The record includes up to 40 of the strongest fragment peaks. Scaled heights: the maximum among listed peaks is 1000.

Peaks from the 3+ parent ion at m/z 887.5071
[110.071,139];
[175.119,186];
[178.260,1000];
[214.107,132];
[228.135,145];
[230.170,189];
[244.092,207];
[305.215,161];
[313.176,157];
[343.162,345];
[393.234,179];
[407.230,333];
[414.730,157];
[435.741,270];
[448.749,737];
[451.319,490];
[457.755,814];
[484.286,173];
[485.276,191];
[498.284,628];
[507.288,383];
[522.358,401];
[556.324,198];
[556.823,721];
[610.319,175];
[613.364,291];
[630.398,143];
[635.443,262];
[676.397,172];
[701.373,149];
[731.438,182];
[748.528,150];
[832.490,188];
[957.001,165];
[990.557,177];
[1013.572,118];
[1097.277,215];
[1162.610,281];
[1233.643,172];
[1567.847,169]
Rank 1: (+304.21)-AAATGHTVVLVDQTEDILAK(+304.21) (0.99)
Molecular formula: C105[13C]14H200N26[15N]4O37; Theoretical neutral mass: 2659.5042 Da; Error: -1.8 ppm; Bond coverage: 10 of 19; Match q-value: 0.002; Organism: Mus musculus; Observed mass: 2659.499 Da
Marked peaks: H immonium 110.071, int DQ 244.092, cleaved tag 305.215, int VDQ 343.162, b6^2 407.230, b7-18^2 448.749, y1 451.319, b7^2 457.755, b8-18^2 498.284, b8^2 507.288, y2 522.358, b9^2 556.823, b10^2 613.364, y3 635.443, b5 676.397, y4 748.528, b16^2 957.001, b8 1013.572

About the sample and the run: Sample species: Mus musculus. Experimental condition: material: heart. Proteolysis: trypsin. How were the spectra acquired? On Orbitrap Fusion Lumos, using HCD.